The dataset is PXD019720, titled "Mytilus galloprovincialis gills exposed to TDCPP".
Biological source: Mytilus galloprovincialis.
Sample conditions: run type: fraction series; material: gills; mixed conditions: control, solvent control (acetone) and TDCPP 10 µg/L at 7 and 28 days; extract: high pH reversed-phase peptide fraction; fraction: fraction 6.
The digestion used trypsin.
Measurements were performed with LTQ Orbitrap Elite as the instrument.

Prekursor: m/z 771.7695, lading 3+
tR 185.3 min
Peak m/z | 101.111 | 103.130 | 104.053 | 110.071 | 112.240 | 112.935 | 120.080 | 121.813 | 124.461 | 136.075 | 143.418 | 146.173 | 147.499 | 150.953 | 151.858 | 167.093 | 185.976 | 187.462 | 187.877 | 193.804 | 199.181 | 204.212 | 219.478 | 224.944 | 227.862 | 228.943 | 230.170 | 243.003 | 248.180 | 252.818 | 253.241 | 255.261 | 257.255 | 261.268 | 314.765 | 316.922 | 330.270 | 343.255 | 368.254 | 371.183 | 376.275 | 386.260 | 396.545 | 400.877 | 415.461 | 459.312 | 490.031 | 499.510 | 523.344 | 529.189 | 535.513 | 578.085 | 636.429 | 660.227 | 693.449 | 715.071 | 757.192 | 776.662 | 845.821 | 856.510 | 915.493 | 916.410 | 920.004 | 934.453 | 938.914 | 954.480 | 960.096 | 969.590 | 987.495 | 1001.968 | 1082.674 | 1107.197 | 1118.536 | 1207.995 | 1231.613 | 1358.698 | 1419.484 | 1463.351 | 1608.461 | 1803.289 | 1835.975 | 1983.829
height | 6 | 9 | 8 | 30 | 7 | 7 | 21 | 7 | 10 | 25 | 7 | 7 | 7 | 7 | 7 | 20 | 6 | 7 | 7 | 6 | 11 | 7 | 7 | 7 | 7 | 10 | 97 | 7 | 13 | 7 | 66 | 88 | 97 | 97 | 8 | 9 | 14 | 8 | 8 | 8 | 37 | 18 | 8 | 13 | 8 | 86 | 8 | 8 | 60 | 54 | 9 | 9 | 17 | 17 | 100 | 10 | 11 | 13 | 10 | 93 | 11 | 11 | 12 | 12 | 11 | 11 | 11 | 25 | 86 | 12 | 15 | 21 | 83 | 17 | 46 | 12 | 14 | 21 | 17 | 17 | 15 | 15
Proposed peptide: TK(+229.16)PSNDDMLIIYGLFK(+229.16) - 99%
Modifications: a TMT 6/10/11-plex tag on K2 and a TMT 6/10/11-plex tag on K16; Intensity explained: 46%; Bond coverage: 10 of 15; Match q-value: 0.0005; From protein: Diazepam-binding inhibitor (GABA receptor modulator, acyl-CoA-binding protein) (MGAL_10B017802, A0A8B6GG94); Organism: Mytilus galloprovincialis; Stretches of unproven order: T1-K2, P3-D7
Labelled peaks:
ion	m/z
y(1) +K(+229.16)	376.275
y(2) +F	523.344
y(3) +L	636.429
y(4) +G	693.449
y(5) +Y	856.510
y(6) +I	969.590
y(7) +I	1082.674
b(2) +TK(+229.16)	459.312
b(7)	987.495
b(8) +M	1118.536
b(9) +L	1231.613
internal PSNDD	529.189
internal PSNDDM	660.227
immonium M	104.053
immonium F	120.080
immonium Y	136.075
cleaved tag	230.170